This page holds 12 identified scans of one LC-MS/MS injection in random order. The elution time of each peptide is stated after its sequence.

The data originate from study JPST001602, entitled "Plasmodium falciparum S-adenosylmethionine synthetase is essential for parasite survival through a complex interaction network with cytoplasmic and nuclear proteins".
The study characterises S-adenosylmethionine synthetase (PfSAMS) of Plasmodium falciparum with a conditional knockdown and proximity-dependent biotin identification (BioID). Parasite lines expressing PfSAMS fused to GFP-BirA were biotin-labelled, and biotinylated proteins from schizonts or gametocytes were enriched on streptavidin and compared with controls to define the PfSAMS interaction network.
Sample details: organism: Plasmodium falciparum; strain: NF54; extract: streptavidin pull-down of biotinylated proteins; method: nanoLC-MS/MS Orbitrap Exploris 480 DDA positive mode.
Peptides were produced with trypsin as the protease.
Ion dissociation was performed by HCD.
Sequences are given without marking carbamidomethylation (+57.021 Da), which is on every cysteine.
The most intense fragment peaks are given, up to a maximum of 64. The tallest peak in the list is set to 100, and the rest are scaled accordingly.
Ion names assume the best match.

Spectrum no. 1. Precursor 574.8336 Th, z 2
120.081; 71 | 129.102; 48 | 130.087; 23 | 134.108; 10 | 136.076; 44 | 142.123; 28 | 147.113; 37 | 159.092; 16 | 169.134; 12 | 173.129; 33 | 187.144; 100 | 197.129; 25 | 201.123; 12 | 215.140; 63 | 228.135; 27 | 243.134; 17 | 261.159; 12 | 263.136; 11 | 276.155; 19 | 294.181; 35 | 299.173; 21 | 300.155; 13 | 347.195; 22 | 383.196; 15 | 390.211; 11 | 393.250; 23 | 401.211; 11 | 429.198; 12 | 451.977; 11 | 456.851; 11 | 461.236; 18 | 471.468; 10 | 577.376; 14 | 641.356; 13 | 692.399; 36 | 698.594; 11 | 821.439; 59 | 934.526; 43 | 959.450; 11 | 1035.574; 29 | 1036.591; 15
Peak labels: immonium F = 120.081 | y1-H2O = 129.102 | y1-NH3 = 130.087 | y1 = 147.113 | a2 = 187.144 | b2-H2O = 197.129 | b2 = 215.140 | internal LE = 243.134 | y2 = 294.181 | internal DAI = 300.155 | y3 = 393.250 | internal LEDA = 429.198 | y5 = 577.376 | y6 = 692.399 | y7 = 821.439 | y8 = 934.526 | y9 = 1035.574
Shortlist:
1. LTLEDAIVFK, 0.99
Retention time: 36.4 min

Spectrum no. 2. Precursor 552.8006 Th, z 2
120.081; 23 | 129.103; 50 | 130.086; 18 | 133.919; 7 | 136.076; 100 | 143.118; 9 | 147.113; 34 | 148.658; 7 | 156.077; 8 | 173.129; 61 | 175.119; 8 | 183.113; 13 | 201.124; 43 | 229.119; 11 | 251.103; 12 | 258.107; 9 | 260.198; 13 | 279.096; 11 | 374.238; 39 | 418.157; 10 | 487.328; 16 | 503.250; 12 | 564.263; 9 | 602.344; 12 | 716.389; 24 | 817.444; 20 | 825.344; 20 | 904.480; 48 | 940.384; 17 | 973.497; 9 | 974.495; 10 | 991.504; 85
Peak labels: y1-H2O = 129.103 | y1-NH3 = 130.086 | y1 = 147.113 | a2 = 173.129 | b2-H2O = 183.113 | b2 = 201.124 | internal DI = 229.119 | y2 = 260.198 | y3 = 374.238 | internal STND = 418.157 | y4 = 487.328 | b5 = 503.250 | y5 = 602.344 | y6 = 716.389 | y7 = 817.444 | y8 = 904.480 | y9-H2O = 973.497 | y9-NH3 = 974.495 | y9 = 991.504
Shortlist:
1. ISSTNDINLK, 0.99
Retention time: 20.7 min

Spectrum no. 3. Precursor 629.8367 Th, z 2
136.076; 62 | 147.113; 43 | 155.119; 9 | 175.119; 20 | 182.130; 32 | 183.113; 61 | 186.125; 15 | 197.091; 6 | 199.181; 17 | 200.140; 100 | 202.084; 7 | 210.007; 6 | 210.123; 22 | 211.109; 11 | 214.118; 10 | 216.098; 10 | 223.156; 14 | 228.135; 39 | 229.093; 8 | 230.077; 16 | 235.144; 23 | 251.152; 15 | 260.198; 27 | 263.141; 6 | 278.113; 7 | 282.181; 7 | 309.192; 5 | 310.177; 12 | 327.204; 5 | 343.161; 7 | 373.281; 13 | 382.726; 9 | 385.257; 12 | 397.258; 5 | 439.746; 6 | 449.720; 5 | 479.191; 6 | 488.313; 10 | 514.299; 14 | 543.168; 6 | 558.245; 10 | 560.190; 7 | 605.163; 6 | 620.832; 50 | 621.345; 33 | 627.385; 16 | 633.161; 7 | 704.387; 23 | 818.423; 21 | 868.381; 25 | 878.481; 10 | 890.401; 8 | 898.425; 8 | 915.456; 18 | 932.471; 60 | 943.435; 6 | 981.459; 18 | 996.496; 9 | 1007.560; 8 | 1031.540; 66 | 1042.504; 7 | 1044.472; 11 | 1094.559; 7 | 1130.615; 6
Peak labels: y1 = 147.113 | internal VN-CO = 186.125 | a2 = 200.140 | internal NS = 202.084 | b2-H2O = 210.123 | b2-NH3 = 211.109 | internal VN = 214.118 | b2 = 228.135 | internal NN = 229.093 | y2 = 260.198 | b3-H2O = 309.192 | b3-NH3 = 310.177 | b3 = 327.204 | y3 = 373.281 | y4 = 488.313 | precursor-H2O(2+) = 620.832 | y6 = 704.387 | y7 = 818.423 | b8-H2O = 868.381 | y8 = 932.471 | b9-H2O = 981.459 | y9 = 1031.540 | b10-H2O = 1094.559 | y10 = 1130.615
Shortlist:
1. QVVNNSEDILK, 0.99
Retention time: 22.9 min

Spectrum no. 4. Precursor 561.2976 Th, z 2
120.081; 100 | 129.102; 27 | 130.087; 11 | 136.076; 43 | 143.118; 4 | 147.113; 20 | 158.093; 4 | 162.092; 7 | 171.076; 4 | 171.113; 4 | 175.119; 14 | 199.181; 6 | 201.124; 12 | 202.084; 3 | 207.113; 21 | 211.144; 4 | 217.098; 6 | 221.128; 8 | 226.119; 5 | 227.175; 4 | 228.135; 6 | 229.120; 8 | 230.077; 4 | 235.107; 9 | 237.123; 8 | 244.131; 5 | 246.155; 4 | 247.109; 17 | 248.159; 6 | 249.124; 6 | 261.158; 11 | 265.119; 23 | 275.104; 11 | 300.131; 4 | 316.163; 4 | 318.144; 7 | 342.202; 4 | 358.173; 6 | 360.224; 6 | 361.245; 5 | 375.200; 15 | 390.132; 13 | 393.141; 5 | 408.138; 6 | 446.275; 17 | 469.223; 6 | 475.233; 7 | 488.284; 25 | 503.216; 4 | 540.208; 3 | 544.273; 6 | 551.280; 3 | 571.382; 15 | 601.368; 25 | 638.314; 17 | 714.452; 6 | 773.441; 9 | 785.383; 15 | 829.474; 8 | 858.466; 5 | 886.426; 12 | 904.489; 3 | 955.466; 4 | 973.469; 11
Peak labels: y1-H2O = 129.102 | y1-NH3 = 130.087 | immonium Y = 136.076 | y1 = 147.113 | y2-NH3 = 244.131 | y2 = 261.158 | a2 = 265.119 | b2-H2O = 275.104 | internal DII = 342.202 | y3-NH3 = 358.173 | y3 = 375.200 | b3-H2O = 390.132 | b3 = 408.138 | y4 = 488.284 | b4-H2O = 503.216 | y5 = 601.368 | y6 = 714.452 | y7 = 829.474
Shortlist:
1. EYDIIINNK, 0.99
Looks chimeric with: FSTFYDNVK, 2+, precursor 560.77. Ions: b2 = 235.107 | y3 = 360.224 | y5 = 638.314 | y6 = 785.383 | y7 = 886.426 | y8 = 973.469
Retention time: 25.6 min

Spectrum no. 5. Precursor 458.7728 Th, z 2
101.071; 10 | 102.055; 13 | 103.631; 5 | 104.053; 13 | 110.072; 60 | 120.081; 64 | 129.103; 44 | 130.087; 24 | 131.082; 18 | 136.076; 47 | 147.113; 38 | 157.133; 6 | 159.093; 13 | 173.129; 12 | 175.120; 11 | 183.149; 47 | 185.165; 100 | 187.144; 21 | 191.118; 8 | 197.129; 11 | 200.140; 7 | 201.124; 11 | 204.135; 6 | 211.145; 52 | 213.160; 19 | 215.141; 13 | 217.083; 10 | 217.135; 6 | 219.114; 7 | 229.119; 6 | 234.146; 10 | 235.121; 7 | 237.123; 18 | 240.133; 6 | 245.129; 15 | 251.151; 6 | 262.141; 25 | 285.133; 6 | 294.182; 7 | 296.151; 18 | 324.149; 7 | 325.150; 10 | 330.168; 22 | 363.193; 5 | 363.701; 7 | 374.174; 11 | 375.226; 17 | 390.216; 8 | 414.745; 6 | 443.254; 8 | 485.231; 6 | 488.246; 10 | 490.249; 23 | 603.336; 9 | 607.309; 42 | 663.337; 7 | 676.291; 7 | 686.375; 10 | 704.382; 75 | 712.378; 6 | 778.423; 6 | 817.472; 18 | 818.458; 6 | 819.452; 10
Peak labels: y1-H2O = 129.103 | y1-NH3 = 130.087 | y1 = 147.113 | a2 = 185.165 | b2 = 213.160 | y2 = 262.141 | internal TLD = 330.168 | y3 = 375.226 | internal ITLD = 443.254 | y4 = 490.249 | y5 = 603.336 | y6-H2O = 686.375 | y6 = 704.382 | y7 = 817.472
Shortlist:
1. VITLDLDK, 0.99
Retention time: 28.4 min

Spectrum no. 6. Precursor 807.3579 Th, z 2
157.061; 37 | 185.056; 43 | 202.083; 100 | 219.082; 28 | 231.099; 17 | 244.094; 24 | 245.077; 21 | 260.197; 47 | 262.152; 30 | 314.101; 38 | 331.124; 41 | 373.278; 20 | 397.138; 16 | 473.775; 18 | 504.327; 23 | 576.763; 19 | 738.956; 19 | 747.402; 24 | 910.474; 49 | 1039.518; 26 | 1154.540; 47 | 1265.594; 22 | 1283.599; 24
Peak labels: b2-NH3 = 185.056 | b2 = 202.083 | internal NE = 244.094 | internal ED = 245.077 | y2 = 260.197 | b3-NH3 = 314.101 | b3 = 331.124 | y3 = 373.278 | y4 = 504.327 | y6 = 747.402 | y7 = 910.474 | y8 = 1039.518 | y9 = 1154.540 | y10-H2O = 1265.594 | y10 = 1283.599
Shortlist:
1. SNEEDEYNEMILK, 0.99
Retention time: 27.2 min

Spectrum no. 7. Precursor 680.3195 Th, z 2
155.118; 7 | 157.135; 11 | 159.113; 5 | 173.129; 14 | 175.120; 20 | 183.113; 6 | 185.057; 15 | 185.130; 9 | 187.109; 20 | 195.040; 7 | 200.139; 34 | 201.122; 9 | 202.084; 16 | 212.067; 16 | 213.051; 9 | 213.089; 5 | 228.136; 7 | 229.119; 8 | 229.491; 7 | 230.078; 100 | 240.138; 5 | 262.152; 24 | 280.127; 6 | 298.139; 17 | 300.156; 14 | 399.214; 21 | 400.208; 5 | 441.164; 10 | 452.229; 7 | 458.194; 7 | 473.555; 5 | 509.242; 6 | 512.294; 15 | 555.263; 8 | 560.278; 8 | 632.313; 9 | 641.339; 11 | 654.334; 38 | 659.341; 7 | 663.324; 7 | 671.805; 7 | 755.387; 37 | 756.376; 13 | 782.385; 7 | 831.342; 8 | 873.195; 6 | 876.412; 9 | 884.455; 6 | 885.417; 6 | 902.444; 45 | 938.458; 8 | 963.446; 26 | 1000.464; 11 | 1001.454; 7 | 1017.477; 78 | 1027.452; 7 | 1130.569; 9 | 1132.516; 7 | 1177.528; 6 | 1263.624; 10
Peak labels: y1 = 175.120 | internal NI-CO = 200.139 | internal ID-CO = 201.122 | a2 = 202.084 | b2-H2O = 212.067 | b2-NH3 = 213.051 | internal NI = 228.136 | internal ID = 229.119 | b2 = 230.078 | y2 = 262.152 | y3 = 399.214 | b4-NH3 = 441.164 | b4 = 458.194 | y8(2+) = 509.242 | y4 = 512.294 | y5 = 641.339 | precursor-NH3(2+) = 671.805 | y6 = 755.387 | y7-H2O = 884.455 | y7-NH3 = 885.417 | y7 = 902.444 | y8-NH3 = 1000.464 | y8 = 1017.477 | y9 = 1130.569
Shortlist:
1. DNIDFNELHSR, 0.99
Retention time: 23.2 min

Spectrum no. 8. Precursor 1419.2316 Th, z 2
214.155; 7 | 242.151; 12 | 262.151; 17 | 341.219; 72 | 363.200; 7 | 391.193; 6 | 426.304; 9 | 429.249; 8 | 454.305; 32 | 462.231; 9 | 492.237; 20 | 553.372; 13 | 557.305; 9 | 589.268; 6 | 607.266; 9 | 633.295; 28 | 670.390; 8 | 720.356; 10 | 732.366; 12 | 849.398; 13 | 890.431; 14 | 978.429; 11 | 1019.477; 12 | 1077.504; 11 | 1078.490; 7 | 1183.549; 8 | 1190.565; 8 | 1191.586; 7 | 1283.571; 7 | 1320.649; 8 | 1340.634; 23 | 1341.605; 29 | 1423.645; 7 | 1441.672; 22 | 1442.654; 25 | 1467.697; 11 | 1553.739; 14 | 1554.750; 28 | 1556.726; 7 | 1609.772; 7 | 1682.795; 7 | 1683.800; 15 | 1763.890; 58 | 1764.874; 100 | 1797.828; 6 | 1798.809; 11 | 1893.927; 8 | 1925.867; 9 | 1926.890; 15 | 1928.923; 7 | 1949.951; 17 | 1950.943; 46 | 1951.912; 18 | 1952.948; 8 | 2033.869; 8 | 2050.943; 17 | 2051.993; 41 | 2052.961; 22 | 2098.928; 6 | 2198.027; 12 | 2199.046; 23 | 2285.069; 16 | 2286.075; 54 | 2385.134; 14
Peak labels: y2 = 262.151 | b3 = 341.219 | y3 = 363.200 | b4 = 454.305 | y4 = 492.237 | b5 = 553.372 | y5-H2O = 589.268 | y5 = 607.266 | y6 = 720.356 | y7 = 849.398 | y8 = 978.429 | y9 = 1077.504 | y13 = 1553.739 | y15 = 1763.890 | y17 = 1949.951 | y18 = 2050.943 | y19 = 2198.027 | y19+i = 2199.046 | y20 = 2285.069
Shortlist:
1. LVQLVSFTGEPLSFELVEELDETSR, 0.99
Retention time: 48.0 min

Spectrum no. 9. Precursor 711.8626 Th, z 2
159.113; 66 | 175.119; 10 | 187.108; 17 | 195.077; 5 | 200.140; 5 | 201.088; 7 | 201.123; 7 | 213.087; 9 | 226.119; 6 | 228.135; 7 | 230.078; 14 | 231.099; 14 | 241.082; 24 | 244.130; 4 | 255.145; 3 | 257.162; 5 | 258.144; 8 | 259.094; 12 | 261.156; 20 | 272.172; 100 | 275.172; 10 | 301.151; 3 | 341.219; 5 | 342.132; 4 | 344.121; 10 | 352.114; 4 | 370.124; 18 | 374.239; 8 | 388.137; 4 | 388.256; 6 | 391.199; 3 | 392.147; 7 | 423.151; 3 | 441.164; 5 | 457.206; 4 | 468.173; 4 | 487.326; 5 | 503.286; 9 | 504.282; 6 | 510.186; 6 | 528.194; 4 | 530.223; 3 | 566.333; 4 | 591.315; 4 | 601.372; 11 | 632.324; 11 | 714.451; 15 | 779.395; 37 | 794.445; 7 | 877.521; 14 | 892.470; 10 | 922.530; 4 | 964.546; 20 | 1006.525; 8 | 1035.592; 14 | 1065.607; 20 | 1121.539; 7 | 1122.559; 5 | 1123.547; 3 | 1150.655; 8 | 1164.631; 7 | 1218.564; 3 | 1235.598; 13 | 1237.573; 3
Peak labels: a2 = 231.099 | b2-H2O = 241.082 | y2-NH3 = 244.130 | b2 = 259.094 | y2 = 261.156 | internal LNL = 341.219 | b3-H2O = 370.124 | y3 = 374.239 | b3 = 388.137 | internal YLN = 391.199 | b4-H2O = 441.164 | y4 = 487.326 | internal YLNL = 504.282 | b5-H2O = 528.194 | y5 = 601.372 | y6 = 714.451 | y7 = 877.521 | y8 = 964.546 | y9 = 1035.592 | y10 = 1164.631
Shortlist:
1. EEEASYLNLINK, 0.99
Retention time: 30.6 min

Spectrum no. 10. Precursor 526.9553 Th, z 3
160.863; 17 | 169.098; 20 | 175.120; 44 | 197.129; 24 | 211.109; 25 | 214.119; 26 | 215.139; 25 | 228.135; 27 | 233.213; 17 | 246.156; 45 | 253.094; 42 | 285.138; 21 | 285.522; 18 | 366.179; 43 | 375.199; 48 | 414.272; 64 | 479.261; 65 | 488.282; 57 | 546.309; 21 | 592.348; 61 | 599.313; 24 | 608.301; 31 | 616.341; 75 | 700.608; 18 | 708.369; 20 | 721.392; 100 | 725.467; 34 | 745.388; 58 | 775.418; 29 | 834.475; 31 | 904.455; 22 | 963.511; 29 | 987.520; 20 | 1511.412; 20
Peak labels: y1 = 175.120 | y2 = 246.156 | b2 = 253.094 | b3 = 366.179 | y3 = 375.199 | b4 = 479.261 | y4 = 488.282 | b5 = 592.348 | y5-NH3 = 599.313 | y5 = 616.341 | b6 = 721.392 | y6 = 745.388 | b7 = 834.475 | b8 = 963.511 | y8 = 987.520
Shortlist:
1. HDLLLELEQLEAR, 0.99
Retention time: 38.4 min

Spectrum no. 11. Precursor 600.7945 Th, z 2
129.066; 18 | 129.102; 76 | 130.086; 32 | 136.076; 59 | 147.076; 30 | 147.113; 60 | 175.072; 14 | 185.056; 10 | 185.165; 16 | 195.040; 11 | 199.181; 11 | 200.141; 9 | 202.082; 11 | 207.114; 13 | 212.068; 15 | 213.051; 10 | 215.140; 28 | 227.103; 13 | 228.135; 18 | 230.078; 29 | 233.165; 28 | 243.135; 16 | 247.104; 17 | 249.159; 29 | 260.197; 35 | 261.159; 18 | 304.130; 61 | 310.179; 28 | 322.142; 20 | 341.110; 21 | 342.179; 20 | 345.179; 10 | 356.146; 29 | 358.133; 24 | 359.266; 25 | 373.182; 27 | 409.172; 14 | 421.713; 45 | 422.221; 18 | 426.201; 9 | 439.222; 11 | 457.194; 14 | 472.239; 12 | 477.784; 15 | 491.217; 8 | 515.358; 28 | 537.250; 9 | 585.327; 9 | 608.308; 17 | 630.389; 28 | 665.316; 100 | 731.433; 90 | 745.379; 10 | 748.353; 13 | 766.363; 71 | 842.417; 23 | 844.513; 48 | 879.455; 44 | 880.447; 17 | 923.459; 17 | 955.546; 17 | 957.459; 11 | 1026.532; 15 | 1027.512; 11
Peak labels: y1-H2O = 129.102 | y1-NH3 = 130.086 | immonium Y = 136.076 | a2 = 147.076 | y1 = 147.113 | b2 = 175.072 | b3-H2O = 304.130 | y2 = 310.179 | b3 = 322.142 | internal PEE = 356.146 | y3 = 439.222 | internal TPEE = 457.194 | y5 = 665.316 | y6-H2O = 748.353 | y6 = 766.363 | y7 = 879.455 | y8 = 1026.532
Shortlist:
1. SSFLTPEEYK, 0.99
Looks chimeric with: DNQLTDGVVIK, 2+, precursor 601.33. Ions: b2 = 230.078 | y2 = 260.197 | y3 = 359.266 | y5 = 515.358 | y6 = 630.389 | y7 = 731.433 | y8 = 844.513
Retention time: 26.2 min

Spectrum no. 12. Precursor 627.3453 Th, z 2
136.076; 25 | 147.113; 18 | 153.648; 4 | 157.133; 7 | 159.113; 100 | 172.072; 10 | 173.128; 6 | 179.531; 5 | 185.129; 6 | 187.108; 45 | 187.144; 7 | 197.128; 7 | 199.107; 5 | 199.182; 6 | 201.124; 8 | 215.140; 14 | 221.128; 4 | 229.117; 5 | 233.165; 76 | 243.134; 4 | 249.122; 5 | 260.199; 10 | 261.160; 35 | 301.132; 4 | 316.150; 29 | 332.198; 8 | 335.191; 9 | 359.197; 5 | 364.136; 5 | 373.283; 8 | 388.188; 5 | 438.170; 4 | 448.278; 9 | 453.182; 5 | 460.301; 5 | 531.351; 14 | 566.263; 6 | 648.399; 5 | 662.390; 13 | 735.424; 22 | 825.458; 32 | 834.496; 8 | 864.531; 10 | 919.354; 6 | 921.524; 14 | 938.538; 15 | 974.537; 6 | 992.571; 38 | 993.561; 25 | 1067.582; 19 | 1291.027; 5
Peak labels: immonium Y = 136.076 | y1 = 147.113 | internal AL-CO = 157.133 | a2 = 159.113 | internal AL = 185.129 | b2 = 187.108 | internal VE-CO = 201.124 | internal EI-CO = 215.140 | internal VE = 229.117 | internal EI = 243.134 | y2 = 260.199 | b3 = 316.150 | y3 = 373.283 | internal YMSA = 453.182 | y5 = 531.351 | y6 = 662.390 | y7 = 825.458 | y8 = 938.538 | y9 = 1067.582
Shortlist:
1. SVEIYMSALLK, 0.99
Retention time: 37.5 min